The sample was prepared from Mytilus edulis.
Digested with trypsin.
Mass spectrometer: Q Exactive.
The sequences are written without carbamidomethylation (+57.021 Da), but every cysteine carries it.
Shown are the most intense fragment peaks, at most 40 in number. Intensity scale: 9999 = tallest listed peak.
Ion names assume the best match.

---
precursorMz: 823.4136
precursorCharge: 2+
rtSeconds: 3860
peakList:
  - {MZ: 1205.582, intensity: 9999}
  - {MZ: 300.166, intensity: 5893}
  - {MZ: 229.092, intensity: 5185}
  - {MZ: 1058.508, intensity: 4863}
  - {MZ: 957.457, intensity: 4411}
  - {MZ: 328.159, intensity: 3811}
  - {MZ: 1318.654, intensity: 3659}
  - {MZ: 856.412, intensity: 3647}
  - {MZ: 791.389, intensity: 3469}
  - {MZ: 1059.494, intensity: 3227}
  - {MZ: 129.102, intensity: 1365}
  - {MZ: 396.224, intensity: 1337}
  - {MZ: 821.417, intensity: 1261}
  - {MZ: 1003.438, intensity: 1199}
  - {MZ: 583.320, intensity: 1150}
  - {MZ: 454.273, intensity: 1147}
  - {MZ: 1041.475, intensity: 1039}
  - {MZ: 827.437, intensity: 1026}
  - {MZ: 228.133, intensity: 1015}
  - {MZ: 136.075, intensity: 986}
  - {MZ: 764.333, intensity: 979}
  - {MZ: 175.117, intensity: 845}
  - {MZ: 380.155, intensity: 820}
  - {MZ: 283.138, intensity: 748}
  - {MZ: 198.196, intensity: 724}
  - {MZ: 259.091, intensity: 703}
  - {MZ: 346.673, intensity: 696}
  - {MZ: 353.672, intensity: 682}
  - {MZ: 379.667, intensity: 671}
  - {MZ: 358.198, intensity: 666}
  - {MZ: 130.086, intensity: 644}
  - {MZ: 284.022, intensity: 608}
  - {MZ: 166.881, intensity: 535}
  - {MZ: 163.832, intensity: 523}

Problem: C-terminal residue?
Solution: K, lysine.

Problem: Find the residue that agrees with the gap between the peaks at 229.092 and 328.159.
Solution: The gap equals 99.067 and corresponds to valine (V), which has a residue mass of 99.068.

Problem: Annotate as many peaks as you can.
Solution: 454.27 y4; 583.32 y5; 856.41 y8; 957.46 y9; 1058.51 y10; 1205.58 y11; 1318.65 y12; 229.09 b3; 328.16 b4; 129.10 y1-H2O; 130.09 y1-NH3; 1041.48 y10-NH3; 300.17 a4

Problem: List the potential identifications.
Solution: {"GGNVIFTTGTDEHGLK": "99%"}

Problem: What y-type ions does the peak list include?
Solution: y4, y5, y8, y9, y10, y11 and y12.

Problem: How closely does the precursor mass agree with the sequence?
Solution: Calculation gives m/z 823.4127, hence an error of +1.2 ppm.